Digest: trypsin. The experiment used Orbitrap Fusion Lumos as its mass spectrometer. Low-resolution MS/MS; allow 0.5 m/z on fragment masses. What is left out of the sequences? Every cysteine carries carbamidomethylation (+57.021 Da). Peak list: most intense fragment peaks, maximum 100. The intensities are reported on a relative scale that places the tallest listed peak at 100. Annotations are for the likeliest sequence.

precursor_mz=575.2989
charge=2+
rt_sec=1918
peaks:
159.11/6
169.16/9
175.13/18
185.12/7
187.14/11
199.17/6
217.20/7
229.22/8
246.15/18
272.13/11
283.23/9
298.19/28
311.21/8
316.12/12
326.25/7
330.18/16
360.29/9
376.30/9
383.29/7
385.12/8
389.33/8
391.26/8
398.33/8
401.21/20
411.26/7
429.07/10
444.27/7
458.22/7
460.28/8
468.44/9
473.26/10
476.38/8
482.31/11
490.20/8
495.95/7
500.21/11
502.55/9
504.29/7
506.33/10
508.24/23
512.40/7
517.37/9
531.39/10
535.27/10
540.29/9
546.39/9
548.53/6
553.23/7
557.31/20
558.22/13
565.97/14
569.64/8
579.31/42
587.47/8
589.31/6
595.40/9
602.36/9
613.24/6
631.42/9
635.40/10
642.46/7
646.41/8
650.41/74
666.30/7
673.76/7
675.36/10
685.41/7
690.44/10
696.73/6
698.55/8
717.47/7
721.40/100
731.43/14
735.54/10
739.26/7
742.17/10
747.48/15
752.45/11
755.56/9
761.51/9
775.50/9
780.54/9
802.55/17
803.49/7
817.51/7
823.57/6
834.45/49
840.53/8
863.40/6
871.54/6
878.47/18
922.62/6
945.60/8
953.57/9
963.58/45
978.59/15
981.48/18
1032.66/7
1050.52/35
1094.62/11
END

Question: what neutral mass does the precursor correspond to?
1148.583 Da, from (m/z − 1.00728) × 2.

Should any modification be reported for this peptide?
The answer is no.

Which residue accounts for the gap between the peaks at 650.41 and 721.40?
Observed 70.99, residue mass 71.04, matched to alanine (A).

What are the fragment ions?
175.13 y1, 246.15 y2, 508.24 y4, 579.31 y5, 650.41 y6, 721.40 y7, 834.45 y8, 963.58 y9, 1050.52 y10, 187.14 b2, 316.12 b3, 500.21 b5, 642.46 b7, 229.22 y2-17, 490.20 y4-18, 817.51 y8-17, 169.16 b2-18, 298.19 b3-18, 411.26 b4-18, 553.23 b6-18, 159.11 a2, 401.21 a4, 482.31 b5-18 or y9(2+)

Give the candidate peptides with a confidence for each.
VSELAAAFDAR (prob. 0.99)